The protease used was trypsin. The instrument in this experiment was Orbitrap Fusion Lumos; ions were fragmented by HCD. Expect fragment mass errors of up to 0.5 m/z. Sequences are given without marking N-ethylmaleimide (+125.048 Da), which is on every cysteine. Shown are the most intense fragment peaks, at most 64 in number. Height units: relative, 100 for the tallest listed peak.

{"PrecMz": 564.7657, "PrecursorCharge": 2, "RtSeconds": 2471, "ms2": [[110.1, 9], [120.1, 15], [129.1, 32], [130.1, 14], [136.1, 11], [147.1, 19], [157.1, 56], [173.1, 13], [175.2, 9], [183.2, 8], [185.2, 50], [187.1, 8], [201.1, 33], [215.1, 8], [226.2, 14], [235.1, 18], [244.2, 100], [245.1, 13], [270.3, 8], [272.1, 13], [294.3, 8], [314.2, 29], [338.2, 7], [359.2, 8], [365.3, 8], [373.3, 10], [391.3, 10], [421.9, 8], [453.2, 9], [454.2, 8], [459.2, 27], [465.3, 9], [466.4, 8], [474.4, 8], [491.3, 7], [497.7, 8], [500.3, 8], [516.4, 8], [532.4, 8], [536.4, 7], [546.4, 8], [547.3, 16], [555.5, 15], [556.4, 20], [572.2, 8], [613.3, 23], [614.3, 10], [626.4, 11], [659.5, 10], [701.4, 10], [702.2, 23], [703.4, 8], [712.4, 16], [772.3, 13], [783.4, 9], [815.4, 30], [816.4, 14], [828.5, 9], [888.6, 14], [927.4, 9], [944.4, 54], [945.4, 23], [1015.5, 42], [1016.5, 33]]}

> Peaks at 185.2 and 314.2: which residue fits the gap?
The residue matching the gap of 129.0 is glutamate (E), residue mass 129.0.

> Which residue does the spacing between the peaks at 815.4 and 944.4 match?
Observed difference: 129.0. Matching residue: glutamate (E). Residue mass: 129.0.

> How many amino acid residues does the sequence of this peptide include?
It contains 9 residues.

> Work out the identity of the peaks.
y1+ +K at 147.1 | y2+ +P at 244.2 | y3+ +D at 359.2 | y5+ +CD at 702.2 | y6+ +L at 815.4 | y7+ +E at 944.4 | y8+ +A at 1015.5 | b2+ +IA at 185.2 | b3+ +E at 314.2 | y1-H2O+ at 129.1 | y2-H2O+ at 226.2 | y7-NH3+ at 927.4 | a2+ at 157.1 | y5+ iso1 at 703.4 | y6+ iso1 at 816.4 | y7+ iso1 at 945.4 | y8+ iso1 at 1016.5

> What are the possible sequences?
IAELCDDPK
Posterior probability: 99%

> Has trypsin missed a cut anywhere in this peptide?
No missed cleavages.

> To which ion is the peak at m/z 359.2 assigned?
What appears at m/z 359.2 is y3+, namely the last 3 residues (DPK), charge 1+.